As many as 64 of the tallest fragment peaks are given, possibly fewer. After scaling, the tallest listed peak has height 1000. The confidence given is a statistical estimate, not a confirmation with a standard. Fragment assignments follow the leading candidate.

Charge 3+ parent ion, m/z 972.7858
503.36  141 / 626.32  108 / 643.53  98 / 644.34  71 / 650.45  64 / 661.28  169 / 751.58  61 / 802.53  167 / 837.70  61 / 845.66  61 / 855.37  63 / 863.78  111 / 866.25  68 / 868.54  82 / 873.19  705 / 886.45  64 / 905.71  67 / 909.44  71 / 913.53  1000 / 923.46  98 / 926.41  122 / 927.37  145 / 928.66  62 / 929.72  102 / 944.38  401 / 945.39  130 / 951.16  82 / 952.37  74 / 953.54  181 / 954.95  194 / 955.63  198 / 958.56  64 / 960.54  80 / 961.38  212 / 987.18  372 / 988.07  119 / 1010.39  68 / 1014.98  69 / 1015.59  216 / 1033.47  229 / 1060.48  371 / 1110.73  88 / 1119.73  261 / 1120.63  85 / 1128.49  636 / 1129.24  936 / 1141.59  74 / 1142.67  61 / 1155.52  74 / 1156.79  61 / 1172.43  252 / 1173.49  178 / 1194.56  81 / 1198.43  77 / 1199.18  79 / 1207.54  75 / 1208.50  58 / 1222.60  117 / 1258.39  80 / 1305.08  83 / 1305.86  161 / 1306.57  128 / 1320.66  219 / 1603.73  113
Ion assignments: y4 at 503.36; y5 +F at 650.45; y7 +DT at 866.25; y8 +S at 953.54; y10 +ST at 1141.59; y15^2 at 873.19; y17^2 +PM at 987.18; y19^2 +PW at 1128.49; y21^2 +GM at 1222.60; b7 at 661.28; b9 +PW at 944.38; b11 +PM at 1172.43; b22^2 at 1207.54; b23^2 +T at 1258.39; y19-18^2 at 1119.73; b9-18 at 926.41; b9-17 at 927.37; b11-17 at 1155.52; b22-18^2 at 1198.43; b24-18^2 at 1305.86; b9 iso1 at 945.39; y10 iso1 at 1142.67; b11 iso1 at 1173.49
Peptide: VTASNGMPWPMPQQYSSTSDTFTINR
Probability correct: 0.90
Mods: none
Chemical formula: C126H190N34O42S2
Monoisotopic mass: 2915.3218 Da
Mass error: +4.7 ppm
Explained intensity: 42%
Neutral mass: 2915.336 Da
Order taken from the database: V1-N5, G6-M7, P8-W9, P10-M11, P12-S16, S17-T18, D20-T21, I24-R26

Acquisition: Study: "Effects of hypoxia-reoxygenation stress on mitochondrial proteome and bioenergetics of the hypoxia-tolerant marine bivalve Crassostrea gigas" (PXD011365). Sample: Magallana gigas. The sample: material: gill mitochondria. Digestion of the proteins employed trypsin. Frag. method: CID. The fragment scans are low resolution (about ±0.5 m/z).